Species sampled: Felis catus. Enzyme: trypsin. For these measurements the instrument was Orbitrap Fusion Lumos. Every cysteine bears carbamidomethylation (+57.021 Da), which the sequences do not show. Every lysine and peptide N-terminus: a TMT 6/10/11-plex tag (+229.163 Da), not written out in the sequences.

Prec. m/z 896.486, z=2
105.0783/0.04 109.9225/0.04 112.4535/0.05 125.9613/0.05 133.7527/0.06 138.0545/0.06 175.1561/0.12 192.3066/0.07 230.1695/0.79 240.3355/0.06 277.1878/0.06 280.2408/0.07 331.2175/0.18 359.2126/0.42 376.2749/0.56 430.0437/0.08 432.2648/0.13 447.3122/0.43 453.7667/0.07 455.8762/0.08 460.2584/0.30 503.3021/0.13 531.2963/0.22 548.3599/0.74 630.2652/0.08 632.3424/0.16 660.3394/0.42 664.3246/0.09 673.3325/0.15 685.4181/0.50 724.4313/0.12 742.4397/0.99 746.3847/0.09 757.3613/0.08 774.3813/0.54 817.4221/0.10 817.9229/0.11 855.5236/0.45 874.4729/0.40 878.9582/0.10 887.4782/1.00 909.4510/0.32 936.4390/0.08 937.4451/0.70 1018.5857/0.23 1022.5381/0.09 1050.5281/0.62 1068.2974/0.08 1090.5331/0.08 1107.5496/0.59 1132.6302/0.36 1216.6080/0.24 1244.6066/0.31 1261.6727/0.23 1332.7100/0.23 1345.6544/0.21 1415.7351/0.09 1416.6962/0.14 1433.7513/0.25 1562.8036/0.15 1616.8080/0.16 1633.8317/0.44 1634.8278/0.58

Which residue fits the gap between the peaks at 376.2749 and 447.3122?
Measured gap 71.0373 versus residue mass 71.0371: a match to alanine (A).

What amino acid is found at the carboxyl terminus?
It is lysine (K).

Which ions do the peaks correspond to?
230.1695: tag ion; 331.2175: a1; 359.2126: b1; 376.2749: y1; 432.2648: a2; 447.3122: y2; 460.2584: b2; 503.3021: a3; 531.2963: b3; 548.3599: y3; 632.3424: a4; 660.3394: b4; 664.3246: b10-H2O(2+); 673.3325: b10(2+); 685.4181: y4; 724.4313: y5-H2O; 742.4397: y5; 746.3847: a5; 757.3613: b5-NH3; 774.3813: b5; 855.5236: y6; 887.4782: precursor-H2O(2+); 909.4510: a6; 937.4451: b6; 1018.5857: y7; 1022.5381: a7; 1050.5281: b7; 1090.5331: b8-NH3; 1107.5496: b8; 1132.6302: y8; 1216.6080: a9; 1244.6066: b9; 1261.6727: y9; 1332.7100: y10; 1345.6544: b10; 1415.7351: y11-H2O; 1416.6962: b11; 1433.7513: y11

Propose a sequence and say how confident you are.
ETAENYLGHTAK - almost certain

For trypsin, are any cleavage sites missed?
Zero.

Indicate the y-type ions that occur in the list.
y1, y2, y3, y4, y5, y6, y7, y8, y9, y10 and y11.